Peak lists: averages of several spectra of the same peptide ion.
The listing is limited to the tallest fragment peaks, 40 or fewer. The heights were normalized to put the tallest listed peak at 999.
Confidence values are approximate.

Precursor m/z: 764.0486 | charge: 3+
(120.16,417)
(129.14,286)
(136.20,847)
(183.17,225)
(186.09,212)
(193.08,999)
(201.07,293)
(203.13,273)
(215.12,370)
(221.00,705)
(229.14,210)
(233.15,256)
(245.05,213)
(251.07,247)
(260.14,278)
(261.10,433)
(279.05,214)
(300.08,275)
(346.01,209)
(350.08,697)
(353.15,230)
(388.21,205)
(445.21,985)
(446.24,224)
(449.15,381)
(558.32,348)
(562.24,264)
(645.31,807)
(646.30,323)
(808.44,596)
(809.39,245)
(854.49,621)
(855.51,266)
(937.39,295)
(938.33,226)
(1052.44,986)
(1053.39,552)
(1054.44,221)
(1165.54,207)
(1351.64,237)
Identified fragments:
* 260.14 = y2
* 388.21 = y3
* 445.21 = y4
* 558.32 = y5
* 645.31 = y6
* 808.44 = y7
* 937.39 = y8
* 1052.44 = y9
* 1165.54 = y10
* 1351.64 = y12
* 221.00 = b2
* 350.08 = b3
* 449.15 = b4
* 562.24 = b5
* 129.14 = y1-H2O
* 193.08 = a2
* 120.16 = imm F
* 136.20 = imm Y
* 446.24 = y4 isotope
* 646.30 = y6 isotope
* 809.39 = y7 isotope
* 938.33 = y8 isotope
* 1053.39 = y9 isotope
ID: GYEVLFMVDAIDEYSIGQLK
Probability correct: 99%
Not ruled out: nothing close
Mods: none | Molecular formula: C105H160N22O33S | Calculated mass: 2289.1239 Da | Intensity explained: 70% | Backbone bonds with an ion: 14 of 19

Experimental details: The sample under study is from Zea mays. Fragmented by HCD. Expect fragment mass errors of up to 0.5 m/z.